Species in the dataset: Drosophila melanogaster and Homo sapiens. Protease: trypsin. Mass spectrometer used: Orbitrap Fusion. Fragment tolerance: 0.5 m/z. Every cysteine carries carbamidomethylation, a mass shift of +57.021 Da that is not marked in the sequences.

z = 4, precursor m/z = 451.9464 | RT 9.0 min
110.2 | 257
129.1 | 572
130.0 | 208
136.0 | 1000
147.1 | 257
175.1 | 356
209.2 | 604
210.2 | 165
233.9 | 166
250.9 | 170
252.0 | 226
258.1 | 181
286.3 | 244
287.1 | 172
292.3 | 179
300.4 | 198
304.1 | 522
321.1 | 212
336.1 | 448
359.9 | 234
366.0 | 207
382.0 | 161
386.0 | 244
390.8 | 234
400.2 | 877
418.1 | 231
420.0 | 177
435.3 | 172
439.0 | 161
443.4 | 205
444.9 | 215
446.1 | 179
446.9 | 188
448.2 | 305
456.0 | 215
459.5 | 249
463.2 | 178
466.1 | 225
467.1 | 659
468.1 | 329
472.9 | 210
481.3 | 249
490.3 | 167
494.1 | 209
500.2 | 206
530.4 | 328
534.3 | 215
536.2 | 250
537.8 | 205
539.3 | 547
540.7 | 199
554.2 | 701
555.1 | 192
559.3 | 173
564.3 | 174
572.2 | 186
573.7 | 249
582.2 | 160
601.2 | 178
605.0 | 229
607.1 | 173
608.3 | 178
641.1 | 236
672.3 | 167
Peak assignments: 136.0 imm. Y, 400.2 b7++, 554.2 y4, 467.1 y3, 539.3 b9++, 304.1 y2, 336.1 b6++, 175.1 y1, 448.2 y11+++, 555.1 y4 iso1, 463.2 b4
Candidate: HSTHHAQYDSSSYER, 0.99
Mods: none
Elemental formula: C75H105N25O28
Theoretical neutral mass: 1803.7561 Da
Mass error: +0.2 ppm
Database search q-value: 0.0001
Protein's organism: Drosophila melanogaster
Precursor neutral mass: 1803.756 Da
Order taken from the database: H1-H4, H5-A6, Y8-D9